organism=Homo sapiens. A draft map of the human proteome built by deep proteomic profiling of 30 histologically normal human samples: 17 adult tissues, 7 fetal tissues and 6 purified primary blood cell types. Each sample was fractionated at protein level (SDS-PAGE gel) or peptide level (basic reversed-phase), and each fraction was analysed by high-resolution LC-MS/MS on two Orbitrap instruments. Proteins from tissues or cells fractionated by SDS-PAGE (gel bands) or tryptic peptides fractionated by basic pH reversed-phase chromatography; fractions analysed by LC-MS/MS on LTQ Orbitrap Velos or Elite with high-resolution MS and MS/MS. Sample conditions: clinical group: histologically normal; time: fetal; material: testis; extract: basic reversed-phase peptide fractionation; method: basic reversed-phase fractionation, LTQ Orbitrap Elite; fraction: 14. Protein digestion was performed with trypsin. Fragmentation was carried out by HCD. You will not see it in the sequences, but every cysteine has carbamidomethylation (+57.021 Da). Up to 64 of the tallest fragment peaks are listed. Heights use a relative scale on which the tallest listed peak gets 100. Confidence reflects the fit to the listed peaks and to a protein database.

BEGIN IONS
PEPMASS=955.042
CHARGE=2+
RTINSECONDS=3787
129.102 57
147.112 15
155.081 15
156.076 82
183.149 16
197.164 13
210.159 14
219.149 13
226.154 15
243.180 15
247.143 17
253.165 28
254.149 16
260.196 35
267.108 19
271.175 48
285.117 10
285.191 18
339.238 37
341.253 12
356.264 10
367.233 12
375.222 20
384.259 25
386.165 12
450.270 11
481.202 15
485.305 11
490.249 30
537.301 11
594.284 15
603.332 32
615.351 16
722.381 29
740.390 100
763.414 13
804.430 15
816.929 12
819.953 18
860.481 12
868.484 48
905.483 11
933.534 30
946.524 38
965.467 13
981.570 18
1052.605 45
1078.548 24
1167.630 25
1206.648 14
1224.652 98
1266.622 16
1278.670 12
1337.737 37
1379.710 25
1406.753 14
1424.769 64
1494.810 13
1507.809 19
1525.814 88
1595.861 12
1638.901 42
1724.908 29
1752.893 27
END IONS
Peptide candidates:
- (carb)-KVLTSLGDAIKHLDDLK - very strong
Mods: carbamylation on the N-terminus; Molecular formula: C84H145N23O27; Calculated mass: 1908.0680 Da; Share of listed intensity explained: 66%; Bond coverage: 15 of 16; Protein's organism: Homo sapiens; Order not fixed by the main ion series: K1-V2
Peak assignments: y1 at 147.112, y2 at 260.196, y3 at 375.222, y4 at 490.249, y5 at 603.332, y6 at 740.390, y7 at 868.484, y8 at 981.570, y9 at 1052.605, y10 at 1167.630, y11 at 1224.652, y12 at 1337.737, y13 at 1424.769, y14 at 1525.814, y14++ at 763.414, y15 at 1638.901, y15++ at 819.953, b2 at 271.175, b3 at 384.259, b4 at 485.305, y1-H2O at 129.102, y6-H2O at 722.381, y11-H2O at 1206.648, y13-H2O at 1406.753, y14-H2O at 1507.809, y16-H2O++ at 860.481, b2-H2O at 253.165, b2-NH3 at 254.149, b3-NH3 at 367.233, b15-NH3++ at 816.929, a2 at 243.180, a3 at 356.264, p-NH3++ at 946.524, HLDD internal at 481.202